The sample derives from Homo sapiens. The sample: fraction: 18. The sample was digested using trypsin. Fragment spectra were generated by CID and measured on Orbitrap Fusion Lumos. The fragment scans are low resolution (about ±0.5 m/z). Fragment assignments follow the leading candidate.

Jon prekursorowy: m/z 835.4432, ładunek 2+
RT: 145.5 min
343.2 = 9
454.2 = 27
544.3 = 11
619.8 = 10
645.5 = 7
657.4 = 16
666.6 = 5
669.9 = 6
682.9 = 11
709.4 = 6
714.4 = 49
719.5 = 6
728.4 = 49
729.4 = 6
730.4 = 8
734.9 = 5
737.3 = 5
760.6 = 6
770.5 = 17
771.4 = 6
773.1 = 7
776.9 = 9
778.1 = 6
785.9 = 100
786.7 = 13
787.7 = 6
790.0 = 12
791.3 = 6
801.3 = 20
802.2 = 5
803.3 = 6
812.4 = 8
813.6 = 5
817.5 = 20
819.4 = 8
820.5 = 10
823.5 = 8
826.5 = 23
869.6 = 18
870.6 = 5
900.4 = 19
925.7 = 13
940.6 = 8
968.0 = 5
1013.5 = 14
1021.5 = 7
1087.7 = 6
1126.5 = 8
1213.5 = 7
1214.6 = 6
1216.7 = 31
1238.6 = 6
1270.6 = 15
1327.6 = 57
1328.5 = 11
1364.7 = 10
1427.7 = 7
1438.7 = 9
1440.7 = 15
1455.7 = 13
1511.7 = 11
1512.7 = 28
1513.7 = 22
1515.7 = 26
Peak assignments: 730.4 y6; 801.3 y7 +A; 900.4 y8 +V; 1013.5 y9 +I; 1126.5 y10 +L; 1213.5 y11 +S; 1270.6 y12 +G; 1327.6 y13 +G; 343.2 b1 +(+229.16)-L; 544.3 b4 +GGS; 657.4 b5 +L; 770.5 b6 +I; 869.6 b7 +V; 940.6 b8 +A; 1087.7 b9 +F; 1238.6 b10 +E(+21.98); 1455.7 b12 +GC(+57.02); 1427.7 a12; 826.5 parent-H2O^2; 771.4 b6 iso1; 802.2 y7 iso1; 870.6 b7 iso1; 1214.6 y11 iso1; 1328.5 y13 iso1
First choice: (+229.16)-LGGSLIVAFEGC(+57.02)PV + a sodium ion in place of a proton (+21.982 Da) (site open)
Assignment confidence: 0.90
Alternatives: none close
Protein match: Destrin (DSTN, P60981)
Protein positions: 152-165
Protein's organism: Homo sapiens